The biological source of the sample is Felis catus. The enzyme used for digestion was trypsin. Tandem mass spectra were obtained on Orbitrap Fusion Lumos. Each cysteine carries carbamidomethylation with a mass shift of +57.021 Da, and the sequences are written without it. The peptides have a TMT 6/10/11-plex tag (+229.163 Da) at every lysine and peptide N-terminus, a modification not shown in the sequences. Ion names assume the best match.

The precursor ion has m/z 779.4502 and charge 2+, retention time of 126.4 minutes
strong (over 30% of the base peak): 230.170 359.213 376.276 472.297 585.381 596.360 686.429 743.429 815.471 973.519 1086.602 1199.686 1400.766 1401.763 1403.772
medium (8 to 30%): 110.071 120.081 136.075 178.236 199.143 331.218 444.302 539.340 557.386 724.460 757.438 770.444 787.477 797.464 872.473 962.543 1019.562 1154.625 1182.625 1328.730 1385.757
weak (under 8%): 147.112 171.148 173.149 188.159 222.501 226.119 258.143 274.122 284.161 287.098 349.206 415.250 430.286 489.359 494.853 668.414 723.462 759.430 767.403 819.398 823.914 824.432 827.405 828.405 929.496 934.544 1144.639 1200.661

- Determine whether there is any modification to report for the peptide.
  Negative.

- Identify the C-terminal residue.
  K, lysine.

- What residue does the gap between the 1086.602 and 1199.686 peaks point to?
  Gap: 113.084 | Match: leucine or isoleucine (L/I) | Residue mass: 113.084

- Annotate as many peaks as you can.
  Imm-F = 120.08 | Imm-Y = 136.08 | tag ion = 230.17 | a_1 = 331.22 | b_1 = 359.21 | y_1 = 376.28 | a_2 = 444.30 | b_2 = 472.30 | y_2 = 539.34 | a_3 = 557.39 | b_3 = 585.38 | y_3 = 596.36 | b_4-H2O = 668.41 | b_4 = 686.43 | y_4 = 743.43 | precursor-H2O 2+ = 770.44 | a_5 = 787.48 | b_5-H2O = 797.46 | b_5 = 815.47 | y_5 = 872.47 | a_6 = 934.54 | b_6 = 962.54 | y_6 = 973.52 | b_7 = 1019.56 | y_7 = 1086.60 | a_8 = 1154.63 | b_8 = 1182.63 | y_8 = 1199.69

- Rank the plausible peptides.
  ELLTEFGYK
Confidence: 0.99

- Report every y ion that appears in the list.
  y1, y2, y3, y4, y5, y6, y7 and y8.

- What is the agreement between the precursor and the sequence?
  The m/z calculates to 779.4501, so the error is +0.2 ppm.

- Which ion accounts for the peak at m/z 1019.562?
  m/z 1019.562 is assigned as b_7, that is, the first 7 residues (ELLTEFG), charge 1+.

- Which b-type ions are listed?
  b1, b2, b3, b4, b5, b6, b7 and b8.